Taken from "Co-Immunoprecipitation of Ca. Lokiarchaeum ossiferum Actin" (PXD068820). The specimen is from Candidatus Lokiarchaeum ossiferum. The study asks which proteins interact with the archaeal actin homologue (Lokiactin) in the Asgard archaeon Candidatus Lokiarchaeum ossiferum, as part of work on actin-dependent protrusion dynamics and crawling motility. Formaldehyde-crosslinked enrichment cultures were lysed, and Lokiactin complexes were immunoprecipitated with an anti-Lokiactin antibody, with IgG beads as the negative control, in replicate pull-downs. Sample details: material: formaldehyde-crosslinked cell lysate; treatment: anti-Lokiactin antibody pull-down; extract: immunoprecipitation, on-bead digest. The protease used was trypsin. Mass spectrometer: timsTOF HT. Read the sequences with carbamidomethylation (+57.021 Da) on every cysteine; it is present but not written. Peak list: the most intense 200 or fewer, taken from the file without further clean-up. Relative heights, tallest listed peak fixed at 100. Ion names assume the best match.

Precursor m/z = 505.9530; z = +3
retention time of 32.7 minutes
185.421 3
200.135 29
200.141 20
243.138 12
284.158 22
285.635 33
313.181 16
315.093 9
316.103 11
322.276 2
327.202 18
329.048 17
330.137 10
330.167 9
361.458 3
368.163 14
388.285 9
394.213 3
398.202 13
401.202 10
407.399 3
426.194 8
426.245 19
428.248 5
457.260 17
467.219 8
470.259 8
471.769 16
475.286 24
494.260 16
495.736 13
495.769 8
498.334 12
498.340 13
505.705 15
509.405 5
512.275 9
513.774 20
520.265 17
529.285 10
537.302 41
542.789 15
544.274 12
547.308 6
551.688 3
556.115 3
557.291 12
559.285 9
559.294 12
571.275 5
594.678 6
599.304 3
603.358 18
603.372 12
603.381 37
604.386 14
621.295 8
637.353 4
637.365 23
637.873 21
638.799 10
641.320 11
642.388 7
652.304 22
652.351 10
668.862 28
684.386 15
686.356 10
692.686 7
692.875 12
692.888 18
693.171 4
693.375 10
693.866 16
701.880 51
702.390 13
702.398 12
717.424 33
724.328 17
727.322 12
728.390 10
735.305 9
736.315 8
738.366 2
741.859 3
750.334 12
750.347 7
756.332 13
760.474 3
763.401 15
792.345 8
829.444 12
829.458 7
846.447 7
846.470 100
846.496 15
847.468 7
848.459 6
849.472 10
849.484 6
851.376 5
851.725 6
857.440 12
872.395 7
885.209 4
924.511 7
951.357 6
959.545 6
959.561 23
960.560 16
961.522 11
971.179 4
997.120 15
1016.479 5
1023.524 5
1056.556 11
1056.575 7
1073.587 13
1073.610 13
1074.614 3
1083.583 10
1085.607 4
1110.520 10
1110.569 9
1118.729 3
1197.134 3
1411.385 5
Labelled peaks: y7+ at 846.470 | y12++ at 701.880 | y9++ at 537.302 | y5+ at 603.381 | y6+ at 717.424 | y11++ at 637.365 | y11++ isotope at 637.873 | y8-NH3++ at 471.769 | y5+ isotope at 604.386 | y9+ at 1073.587 | y4-H2O+ at 498.340 | y12-H2O++ at 692.875 | b2+ at 243.138 | b5+ at 557.291 | y7-NH3+ at 829.444 | b10-H2O+ at 1110.520 | y12-H2O++ isotope at 693.375 | b3+ at 330.167 | y3+ at 388.285 | internal LNLE at 470.259 | y9-NH3+ at 1056.575 | y7+ isotope at 847.468 | y8+ at 959.545 | internal SLNL at 428.248
Hits:
1. IESLNLENSQLKK (0.99)
Modified residues: none | Elemental formula: C65H114N18O23 | Calculated mass: 1514.8304 Da | Matched intensity: 31% | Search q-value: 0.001 | Protein: Prefoldin subunit beta (NEF87_003398, A0ABY6HUB8) | Taxon: Candidatus Lokiarchaeum